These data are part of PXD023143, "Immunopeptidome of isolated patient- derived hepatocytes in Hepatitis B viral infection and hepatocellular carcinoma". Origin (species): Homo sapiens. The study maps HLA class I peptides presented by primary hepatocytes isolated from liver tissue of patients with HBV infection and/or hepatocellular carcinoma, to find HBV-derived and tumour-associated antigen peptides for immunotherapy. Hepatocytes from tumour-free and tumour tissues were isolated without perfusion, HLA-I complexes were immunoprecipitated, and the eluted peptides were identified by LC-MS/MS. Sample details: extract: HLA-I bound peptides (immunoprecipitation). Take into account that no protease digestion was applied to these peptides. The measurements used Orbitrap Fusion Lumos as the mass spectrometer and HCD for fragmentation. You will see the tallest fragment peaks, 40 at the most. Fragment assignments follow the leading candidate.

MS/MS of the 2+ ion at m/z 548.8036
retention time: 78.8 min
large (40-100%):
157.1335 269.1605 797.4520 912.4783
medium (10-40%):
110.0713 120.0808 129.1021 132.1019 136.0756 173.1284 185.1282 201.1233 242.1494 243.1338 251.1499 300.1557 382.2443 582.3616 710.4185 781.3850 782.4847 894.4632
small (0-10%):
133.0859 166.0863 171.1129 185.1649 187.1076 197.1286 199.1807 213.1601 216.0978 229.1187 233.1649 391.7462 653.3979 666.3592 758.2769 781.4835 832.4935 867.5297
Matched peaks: 132.10 [y1 +L] | 269.16 [y2 +H] | 382.24 [y3 +L] | 582.36 [y5 +SL] | 653.40 [y6 +A] | 710.42 [y7 +G] | 797.45 [y8 +S] | 912.48 [y9 +D] | 185.13 [b2 +AL] | 300.16 [b3 +D] | 251.15 [y2-H2O] | 894.46 [y9-H2O] | 157.13 [a2] | 173.13 [int SL-CO] | 201.12 [int SL] | 216.10 [int SGA] | 229.12 [int LD] | 110.07 [imm H]
Leading candidate: ALDSGASLLHL
Reliability: 0.99
Lower-ranked matches: nothing close
Mods: none
Error: +0.2 ppm
From protein: Receptor-interacting serine/threonine-protein kinase 4 (RIPK4, P57078)
Position in protein: 482-492
Neutral mass: 1095.593 Da
Order not fixed by the main ion series: A1-L2, S7-L8